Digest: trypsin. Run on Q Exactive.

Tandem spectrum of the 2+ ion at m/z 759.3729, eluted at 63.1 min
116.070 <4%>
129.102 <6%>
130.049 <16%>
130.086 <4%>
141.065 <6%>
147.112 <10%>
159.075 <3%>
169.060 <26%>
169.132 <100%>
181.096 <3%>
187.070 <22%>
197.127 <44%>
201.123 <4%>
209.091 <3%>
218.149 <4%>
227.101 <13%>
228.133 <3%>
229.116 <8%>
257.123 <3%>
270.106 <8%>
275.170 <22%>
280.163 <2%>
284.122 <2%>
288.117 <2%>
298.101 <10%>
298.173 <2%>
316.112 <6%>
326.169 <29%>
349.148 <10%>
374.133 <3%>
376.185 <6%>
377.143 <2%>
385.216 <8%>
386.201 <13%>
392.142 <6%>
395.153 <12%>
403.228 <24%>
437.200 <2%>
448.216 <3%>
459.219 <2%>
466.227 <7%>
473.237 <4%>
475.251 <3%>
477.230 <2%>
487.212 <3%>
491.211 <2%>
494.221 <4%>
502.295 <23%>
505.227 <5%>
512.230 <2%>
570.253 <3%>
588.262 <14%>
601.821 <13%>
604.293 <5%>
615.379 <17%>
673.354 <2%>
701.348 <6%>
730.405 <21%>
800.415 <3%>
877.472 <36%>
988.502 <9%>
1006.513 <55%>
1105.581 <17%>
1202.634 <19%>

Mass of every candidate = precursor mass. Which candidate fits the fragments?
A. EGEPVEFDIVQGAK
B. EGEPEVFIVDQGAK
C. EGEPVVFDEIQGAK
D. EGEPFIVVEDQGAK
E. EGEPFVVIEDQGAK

Answer: A
How many b and y ions match? 15 for A, 11 for B, 11 for C, 9 for D and 9 for E.

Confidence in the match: secure, 99%
Peak identities: 147.112 y1+; 218.149 y2+; 275.170 y3+; 403.228 y4+; 502.295 y5+; 615.379 y6+; 730.405 y7+; 877.472 y8+; 1006.513 y9+; 1105.581 y10+; 1202.634 y11+; 601.821 y11++; 187.070 b2+; 316.112 b3+; 512.230 b5+; 129.102 y1-H2O+; 130.086 y1-NH3+; 201.123 y2-NH3+; 385.216 y4-H2O+; 386.201 y4-NH3+; 988.502 y9-H2O+; 169.060 b2-H2O+; 298.101 b3-H2O+; 395.153 b4-H2O+; 494.221 b5-H2O+; 159.075 a2+; 288.117 a3+; 169.132 int PV-CO; 197.127 int PV; 209.091 int EP-H2O; 227.101 int EP; 228.133 int VQ; 229.116 int VE; 257.123 int QGA; 284.122 int GEP; 326.169 int EPV; 374.133 int EFD-H2O; 376.185 int VEF; 392.142 int EFD; 473.237 int PVEF; 475.251 int FDIV; 491.211 int VEFD; 505.227 int EFDI; 588.262 int PVEFD; 701.348 int PVEFDI